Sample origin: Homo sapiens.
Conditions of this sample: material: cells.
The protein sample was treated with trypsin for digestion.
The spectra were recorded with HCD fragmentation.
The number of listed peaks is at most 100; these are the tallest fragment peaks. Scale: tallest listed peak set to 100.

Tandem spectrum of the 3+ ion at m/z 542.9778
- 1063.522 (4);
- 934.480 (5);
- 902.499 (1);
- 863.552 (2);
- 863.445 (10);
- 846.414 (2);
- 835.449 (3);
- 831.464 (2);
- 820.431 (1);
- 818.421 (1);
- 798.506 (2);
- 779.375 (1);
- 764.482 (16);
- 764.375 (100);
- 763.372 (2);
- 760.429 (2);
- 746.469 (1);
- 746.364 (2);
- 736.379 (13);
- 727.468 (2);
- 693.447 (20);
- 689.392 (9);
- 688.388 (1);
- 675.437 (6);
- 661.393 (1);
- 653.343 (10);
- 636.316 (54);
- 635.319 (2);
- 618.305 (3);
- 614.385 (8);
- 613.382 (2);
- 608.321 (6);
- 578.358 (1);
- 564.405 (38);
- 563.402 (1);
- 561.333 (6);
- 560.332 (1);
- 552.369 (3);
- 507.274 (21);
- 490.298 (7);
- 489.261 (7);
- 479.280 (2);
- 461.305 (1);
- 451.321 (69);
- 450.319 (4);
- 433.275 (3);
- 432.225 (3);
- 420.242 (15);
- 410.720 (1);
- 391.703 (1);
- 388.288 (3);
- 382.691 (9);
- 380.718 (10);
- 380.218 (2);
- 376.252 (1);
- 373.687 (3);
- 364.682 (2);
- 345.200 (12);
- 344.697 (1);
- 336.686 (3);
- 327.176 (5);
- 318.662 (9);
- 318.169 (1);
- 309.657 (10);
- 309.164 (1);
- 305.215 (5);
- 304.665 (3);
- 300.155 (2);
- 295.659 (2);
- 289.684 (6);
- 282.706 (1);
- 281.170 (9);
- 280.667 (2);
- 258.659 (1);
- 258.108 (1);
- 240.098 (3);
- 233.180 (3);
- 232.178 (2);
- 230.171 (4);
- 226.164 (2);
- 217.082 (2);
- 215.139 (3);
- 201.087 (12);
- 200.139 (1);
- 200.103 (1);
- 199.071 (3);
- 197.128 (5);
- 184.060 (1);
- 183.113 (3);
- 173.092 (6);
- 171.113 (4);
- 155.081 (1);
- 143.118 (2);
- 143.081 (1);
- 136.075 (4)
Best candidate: [TMTpro]-DSEQVAELK[TMTpro] (99%)
Modified residues: a TMTpro tag on the N-terminus and a TMTpro tag on K9
Chemical formula: C58[13C]14H121N13[15N]4O24
Monoisotopic mass: 1625.9121 Da
Error: -0.4 ppm
Bonds covered: 8 of 8
Order taken from the database: none
Peaks accounted for: VA-CO internal 143.118; VA internal 171.113; AE-CO internal 173.092; SE-H2O internal 199.071; AE internal 201.087; SE internal 217.082; y1++ 226.164; EQ-H2O internal 240.098; EQ internal 258.108; y2++ 282.706; VAE internal 300.155; cleaved tag 305.215; b1 420.242; y1 451.321; a2 479.280; b2-H2O 489.261; b2 507.274; y2 564.405; a3 608.321; b3-H2O 618.305; b3 636.316; y3-H2O 675.437; y3 693.447; a4 736.379; b4-H2O 746.364; y4-H2O 746.469; b4 764.375; y4 764.482; a5 835.449; b5-NH3 846.414; b5 863.445; y5 863.552; b6 934.480; b7 1063.522
Probable co-eluting peptide: [TMTpro]-ANAQAAALYK[TMTpro] (3+), giving b2 490.298; b3 561.333; y2 614.385; b4 689.392; y3 727.468; b5 760.429; y4 798.506; b6 831.464; b7 902.499